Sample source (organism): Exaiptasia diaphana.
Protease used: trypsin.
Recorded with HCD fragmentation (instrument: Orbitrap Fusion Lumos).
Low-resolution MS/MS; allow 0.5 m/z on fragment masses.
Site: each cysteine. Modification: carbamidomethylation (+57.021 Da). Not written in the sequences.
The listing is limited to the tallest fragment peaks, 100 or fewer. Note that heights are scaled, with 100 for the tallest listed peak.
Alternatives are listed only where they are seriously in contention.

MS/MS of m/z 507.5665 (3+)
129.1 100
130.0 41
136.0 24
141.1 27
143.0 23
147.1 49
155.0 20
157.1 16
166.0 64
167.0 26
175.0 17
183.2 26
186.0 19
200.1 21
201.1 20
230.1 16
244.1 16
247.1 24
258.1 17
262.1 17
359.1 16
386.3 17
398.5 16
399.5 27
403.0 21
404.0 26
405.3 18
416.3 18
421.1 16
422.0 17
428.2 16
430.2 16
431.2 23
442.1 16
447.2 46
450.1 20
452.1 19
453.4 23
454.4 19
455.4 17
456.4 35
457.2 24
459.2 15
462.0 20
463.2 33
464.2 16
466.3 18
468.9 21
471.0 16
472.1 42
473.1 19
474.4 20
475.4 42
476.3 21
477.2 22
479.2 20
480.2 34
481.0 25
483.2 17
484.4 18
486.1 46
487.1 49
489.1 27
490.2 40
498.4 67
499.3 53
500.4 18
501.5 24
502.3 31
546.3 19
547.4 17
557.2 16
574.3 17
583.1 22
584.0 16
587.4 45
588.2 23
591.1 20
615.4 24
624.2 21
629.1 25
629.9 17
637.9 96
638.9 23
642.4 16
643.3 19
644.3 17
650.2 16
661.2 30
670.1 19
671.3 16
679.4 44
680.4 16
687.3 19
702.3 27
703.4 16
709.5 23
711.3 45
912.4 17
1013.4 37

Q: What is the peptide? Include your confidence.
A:
1. VM[Oxidation]TCTGGHDVSNVK - 99%

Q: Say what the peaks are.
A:
- 147.1: y1
- 447.2: y4
- 546.3: y5
- 661.2: y6
- 428.2: y8(2+)
- 912.4: y9
- 456.4: y9(2+)
- 1013.4: y10
- 587.4: y11(2+)
- 637.9: y12(2+)
- 711.3: y13(2+)
- 247.1: b2
- 129.1: y1-H2O
- 591.1: b5-H2O